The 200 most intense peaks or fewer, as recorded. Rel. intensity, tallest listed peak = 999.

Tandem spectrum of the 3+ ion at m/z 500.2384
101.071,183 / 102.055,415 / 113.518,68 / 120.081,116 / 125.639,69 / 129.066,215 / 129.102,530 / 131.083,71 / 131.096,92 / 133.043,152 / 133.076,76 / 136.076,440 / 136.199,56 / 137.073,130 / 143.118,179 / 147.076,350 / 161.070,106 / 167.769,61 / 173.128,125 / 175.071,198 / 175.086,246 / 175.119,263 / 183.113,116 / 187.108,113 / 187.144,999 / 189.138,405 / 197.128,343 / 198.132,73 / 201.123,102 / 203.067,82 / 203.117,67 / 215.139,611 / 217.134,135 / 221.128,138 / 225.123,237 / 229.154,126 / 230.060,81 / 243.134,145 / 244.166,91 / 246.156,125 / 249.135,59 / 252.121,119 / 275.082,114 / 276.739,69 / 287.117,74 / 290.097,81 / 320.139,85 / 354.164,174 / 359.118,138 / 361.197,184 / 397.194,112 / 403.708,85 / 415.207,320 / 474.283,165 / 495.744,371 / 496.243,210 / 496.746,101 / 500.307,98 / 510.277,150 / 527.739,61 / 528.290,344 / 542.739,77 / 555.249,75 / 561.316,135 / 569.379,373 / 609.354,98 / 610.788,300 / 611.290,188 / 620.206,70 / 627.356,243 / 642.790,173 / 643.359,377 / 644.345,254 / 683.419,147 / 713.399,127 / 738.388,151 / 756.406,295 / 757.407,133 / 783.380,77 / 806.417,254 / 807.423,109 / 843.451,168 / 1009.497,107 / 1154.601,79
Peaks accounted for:
175.12,y1
361.20,y2
474.28,y3
561.32,y4
642.79,y10++
215.14,b2
610.79,y10-CH4SO++
197.13,b2-H2O
187.14,a2
102.06,immonium E
198.13,b2-H2O 13C
611.29,y10-CH4SO++ 13C
Candidates, best first: {"TIKDEGM[+15.9949]M[+15.9949]SLWR": "fairly high, 90%"}
Matched intensity: 25%; Cleavages seen: 5 of 11; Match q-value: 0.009; Species: Physcomitrium patens; Residues whose order the peaks leave open: T1-I2, K3-M8

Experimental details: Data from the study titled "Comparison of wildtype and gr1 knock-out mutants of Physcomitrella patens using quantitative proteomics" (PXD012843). Biological source: Physcomitrium patens. The sample: material: protonema; treatment: high light; time: 1 h; mixed genotypes: wild type background (plastid roGFP2 sensor line) and gr1 knockout. The protease used was trypsin. Fragmentation: HCD; instrument: Q Exactive.